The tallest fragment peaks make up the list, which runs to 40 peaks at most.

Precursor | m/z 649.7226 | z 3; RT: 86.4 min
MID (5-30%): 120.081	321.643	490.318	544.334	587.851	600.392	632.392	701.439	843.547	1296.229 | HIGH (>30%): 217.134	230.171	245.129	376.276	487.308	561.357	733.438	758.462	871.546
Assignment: [+229.1629]-VSALTGLPFVTAANK[+229.1629]
Estimated probability: 0.99
Alternatives: n/a
Modifications: a TMT 6/10/11-plex tag on the N-terminus and a TMT 6/10/11-plex tag on K15
Elemental formula: C84[13C]8H153N19[15N]2O24
Monoisotopic mass: 1946.1606 Da
Precursor mass error: -7.5 ppm
Species: Danio rerio
Peak identities: b6 at 758.46, b7 at 871.55, whole tag at 230.17, int PF-CO at 217.13, int PF at 245.13, y3 at 561.36, b3 at 487.31, y5 at 733.44, y1 at 376.28, immonium F at 120.08, b4 at 600.39, y2 at 490.32, y4 at 632.39, a7 at 843.55, y3-NH3 at 544.33, b5 at 701.44

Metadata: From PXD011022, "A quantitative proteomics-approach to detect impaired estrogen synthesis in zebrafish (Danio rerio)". Species: Danio rerio. The digestion used trypsin. Instrument of acquisition: Q Exactive.